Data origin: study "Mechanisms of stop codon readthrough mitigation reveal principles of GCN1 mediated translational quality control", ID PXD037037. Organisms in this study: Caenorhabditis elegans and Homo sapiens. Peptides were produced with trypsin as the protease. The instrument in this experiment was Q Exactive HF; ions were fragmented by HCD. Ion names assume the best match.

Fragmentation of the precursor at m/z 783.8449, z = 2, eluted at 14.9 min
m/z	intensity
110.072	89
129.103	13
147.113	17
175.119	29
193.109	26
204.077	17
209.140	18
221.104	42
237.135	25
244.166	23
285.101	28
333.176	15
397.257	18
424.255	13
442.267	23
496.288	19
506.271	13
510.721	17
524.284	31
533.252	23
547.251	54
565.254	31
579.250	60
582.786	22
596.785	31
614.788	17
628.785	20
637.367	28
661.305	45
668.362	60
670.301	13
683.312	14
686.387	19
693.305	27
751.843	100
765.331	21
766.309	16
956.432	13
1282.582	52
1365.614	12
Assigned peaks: 547.251 -> y4 | 1282.582 -> y10 | 285.101 -> b2 | 510.721 -> b8^2 | 579.250 -> b9^2 | 628.785 -> b10^2 | 693.305 -> b11^2 | 1365.614 -> y11-CH4SO | 221.104 -> b2-CH4SO | 956.432 -> b8-CH4SO | 751.843 -> parent-CH4SO^2 | 110.072 -> imm H
Best hit: HM(+15.99)SHERPEHVEY [tentative]